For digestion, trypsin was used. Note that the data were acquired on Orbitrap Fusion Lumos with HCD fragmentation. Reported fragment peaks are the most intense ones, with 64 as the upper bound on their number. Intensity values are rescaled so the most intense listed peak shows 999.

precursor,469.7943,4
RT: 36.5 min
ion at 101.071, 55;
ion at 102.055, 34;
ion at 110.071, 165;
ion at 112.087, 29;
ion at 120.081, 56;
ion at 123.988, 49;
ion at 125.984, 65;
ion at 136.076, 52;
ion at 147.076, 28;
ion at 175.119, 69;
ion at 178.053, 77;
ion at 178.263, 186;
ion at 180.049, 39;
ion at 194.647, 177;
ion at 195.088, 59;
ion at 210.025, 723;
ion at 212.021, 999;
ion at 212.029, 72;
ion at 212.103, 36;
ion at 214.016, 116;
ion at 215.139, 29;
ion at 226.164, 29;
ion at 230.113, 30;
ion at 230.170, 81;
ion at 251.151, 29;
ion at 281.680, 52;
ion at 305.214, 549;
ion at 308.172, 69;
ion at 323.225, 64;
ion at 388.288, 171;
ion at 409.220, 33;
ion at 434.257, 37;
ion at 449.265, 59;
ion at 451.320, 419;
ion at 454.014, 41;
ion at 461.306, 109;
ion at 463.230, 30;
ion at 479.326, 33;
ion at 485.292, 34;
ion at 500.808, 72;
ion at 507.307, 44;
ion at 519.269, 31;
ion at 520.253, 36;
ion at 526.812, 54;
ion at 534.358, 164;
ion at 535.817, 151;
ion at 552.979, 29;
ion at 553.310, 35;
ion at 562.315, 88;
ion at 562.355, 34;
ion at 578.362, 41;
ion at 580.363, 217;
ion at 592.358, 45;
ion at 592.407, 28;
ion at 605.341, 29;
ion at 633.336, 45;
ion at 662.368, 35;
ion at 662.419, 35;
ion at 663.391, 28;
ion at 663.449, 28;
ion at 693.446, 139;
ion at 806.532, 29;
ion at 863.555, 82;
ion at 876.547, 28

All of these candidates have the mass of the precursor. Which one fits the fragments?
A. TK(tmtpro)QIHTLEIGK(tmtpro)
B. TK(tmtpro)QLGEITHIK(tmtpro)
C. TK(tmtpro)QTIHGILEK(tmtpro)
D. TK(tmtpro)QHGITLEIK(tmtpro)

Candidate C.

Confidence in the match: very high, 99%
Identified fragments:
305.214 intact tag
451.320 y1
580.363 y2
110.071 Imm-H
534.358 b2
535.817 b7²⁺
693.446 y3
863.555 y5
500.808 y6²⁺
308.172 IHG internal
101.071 Imm-Q
526.812 b7-H2O²⁺
281.680 y2-H2O²⁺
592.358 b8²⁺
507.307 b6²⁺
662.419 b3
562.355 y2-H2O
102.055 Imm-E
409.220 TIHG internal
806.532 y4
226.164 y1²⁺
876.547 b5
663.391 y9-NH3²⁺